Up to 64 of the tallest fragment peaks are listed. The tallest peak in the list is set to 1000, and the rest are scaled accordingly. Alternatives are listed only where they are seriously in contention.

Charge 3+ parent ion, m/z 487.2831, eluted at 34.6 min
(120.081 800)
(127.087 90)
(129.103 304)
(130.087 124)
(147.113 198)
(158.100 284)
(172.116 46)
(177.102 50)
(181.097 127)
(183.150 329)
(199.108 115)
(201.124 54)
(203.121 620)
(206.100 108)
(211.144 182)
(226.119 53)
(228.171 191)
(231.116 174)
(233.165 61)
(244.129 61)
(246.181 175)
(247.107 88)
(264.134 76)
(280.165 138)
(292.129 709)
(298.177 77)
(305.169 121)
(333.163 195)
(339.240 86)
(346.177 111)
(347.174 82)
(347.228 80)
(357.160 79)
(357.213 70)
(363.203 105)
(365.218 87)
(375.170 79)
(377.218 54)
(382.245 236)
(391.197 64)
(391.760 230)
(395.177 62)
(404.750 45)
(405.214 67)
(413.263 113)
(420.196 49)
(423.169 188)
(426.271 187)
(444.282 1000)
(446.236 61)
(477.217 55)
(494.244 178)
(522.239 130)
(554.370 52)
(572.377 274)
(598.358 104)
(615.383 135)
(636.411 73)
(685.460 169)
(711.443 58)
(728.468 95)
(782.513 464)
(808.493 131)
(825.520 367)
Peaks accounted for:
F immonium: 120.081
y1-H2O: 129.103
y1-NH3: 130.087
y1: 147.113
int(PT-H2O): 181.097
int(IP-CO): 183.150
int(PT): 199.108
int(TV): 201.124
a2: 203.121
int(IP): 211.144
int(VSG-H2O): 226.119
y2-H2O: 228.171
b2: 231.116
int(VSG): 244.129
y2: 246.181
int(PTV-H2O): 280.165
int(SGF): 292.129
int(PTV): 298.177
a4: 347.174
y3: 347.228
b4-H2O: 357.160
b4: 375.170
int(PLK[Carbamyl]): 382.245
int(VSGF): 391.197
y7-NH3(2+): 404.750
int(SGFI): 405.214
y7(2+): 413.263
y4-H2O: 426.271
y4: 444.282
a5: 494.244
b5: 522.239
y5-NH3: 598.358
y5: 615.383
y6-NH3: 711.443
y6: 728.468
y7-NH3: 808.493
y7: 825.520
Possible identities: {"MVSGFIPLK[Carbamyl]PTVK": "90%"}
Molecular formula: C68H114N16O17S; Matched intensity: 70%; Bonds covered: 10 of 12

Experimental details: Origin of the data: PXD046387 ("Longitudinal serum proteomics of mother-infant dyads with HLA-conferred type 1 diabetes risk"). Organism(s): Homo sapiens. Serum proteomes were profiled longitudinally in mother-infant dyads with HLA-conferred type 1 diabetes susceptibility, where infants were weaned to extensively hydrolyzed or regular infant formula. Maternal samples were taken in pregnancy, at delivery and postpartum, and infant samples from cord blood onward, to study feeding effects, dyad correlations and perinatal and age-related changes. Digestion of the proteins employed trypsin. The instrument was Q Exactive HF, and the fragmentation method was HCD.